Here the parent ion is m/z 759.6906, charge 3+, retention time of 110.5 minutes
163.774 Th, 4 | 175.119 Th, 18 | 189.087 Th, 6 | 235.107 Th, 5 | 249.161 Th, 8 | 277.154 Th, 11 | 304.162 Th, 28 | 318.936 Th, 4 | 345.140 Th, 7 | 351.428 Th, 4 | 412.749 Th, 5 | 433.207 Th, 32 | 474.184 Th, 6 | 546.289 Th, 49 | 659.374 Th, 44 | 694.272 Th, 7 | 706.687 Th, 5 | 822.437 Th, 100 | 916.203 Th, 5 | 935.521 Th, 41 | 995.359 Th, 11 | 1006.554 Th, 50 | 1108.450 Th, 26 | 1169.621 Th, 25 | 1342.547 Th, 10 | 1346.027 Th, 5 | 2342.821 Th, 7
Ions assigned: 175.119: y1 | 304.162: y2 | 433.207: y3 | 546.289: y4 | 659.374: y5 | 822.437: y6 | 935.521: y7 | 1006.554: y8 | 1169.621: y9 | 345.140: b3 | 474.184: b4 | 694.272: b6 | 995.359: b9 | 1108.450: b10 | 1342.547: b12 | 189.087: a2 | 235.107: int(YA) | 249.161: int(LY-CO) | 277.154: int(LY)
Suggested sequence: SEQEGYDGELYAIYLLEER
Est. probability: 99%
Chemical formula: C101H149N23O37 | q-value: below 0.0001 | Organism: Bacillus subtilis

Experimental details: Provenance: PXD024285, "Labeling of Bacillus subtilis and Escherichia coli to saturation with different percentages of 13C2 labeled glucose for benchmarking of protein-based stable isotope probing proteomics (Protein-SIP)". The study's record names Escherichia coli and Bacillus subtilis subsp. subtilis 6051-HGW. Sample conditions: strain: ATCC 6051; material: cells; medium: Bacillus minimal medium with glucose; treatment: glucose-2-13C labeling; dose: 0% 13C2 glucose (natural abundance). The protease used was trypsin. The peptide ions were fragmented by HCD; the mass spectrometer was Q Exactive Plus.